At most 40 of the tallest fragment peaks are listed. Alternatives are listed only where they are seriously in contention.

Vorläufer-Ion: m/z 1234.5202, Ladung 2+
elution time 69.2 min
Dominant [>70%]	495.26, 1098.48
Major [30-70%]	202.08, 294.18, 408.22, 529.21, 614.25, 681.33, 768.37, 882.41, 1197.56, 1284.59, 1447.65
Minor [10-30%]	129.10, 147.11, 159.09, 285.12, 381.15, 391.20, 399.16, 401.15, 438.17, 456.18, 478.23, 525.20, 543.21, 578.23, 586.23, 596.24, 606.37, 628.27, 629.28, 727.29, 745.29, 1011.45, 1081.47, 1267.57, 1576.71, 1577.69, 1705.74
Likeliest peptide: AGGSGSGSAMEEYSVSENSWSNFK (very high)
Modifications: none
Error: +1.0 ppm
Share of listed intensity explained: 74%
Backbone bonds with an ion: 14 of 23
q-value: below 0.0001
From protein: Seminal vesicle secretory protein 5 (Svs5, P30933)
Residues: 44-67
Precursor neutral mass: 2467.026 Da
Matched peaks: {"y1-H2O": 129.10, "y1": 147.11, "immonium W": 159.09, "NS internal": 202.08, "y2": 294.18, "y3-NH3": 391.20, "b6-H2O": 399.16, "y3": 408.22, "b7-H2O": 456.18, "y4-NH3": 478.23, "y4": 495.26, "b8-H2O": 543.21, "b9-H2O": 614.25, "y5": 681.33, "b10-H2O": 745.29, "y6": 768.37, "y7": 882.41, "y8": 1011.45, "y9": 1098.48, "y10": 1197.56, "y11-NH3": 1267.57, "y11": 1284.59, "y12": 1447.65, "y13": 1576.71, "y14": 1705.74}

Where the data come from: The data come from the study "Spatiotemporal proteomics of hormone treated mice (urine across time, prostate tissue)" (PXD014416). Derived from Mus musculus. Conditions of this sample: material: prostate; treatment: untreated; time: 8 weeks. Digestion enzyme: trypsin. Setup: Q Exactive, HCD.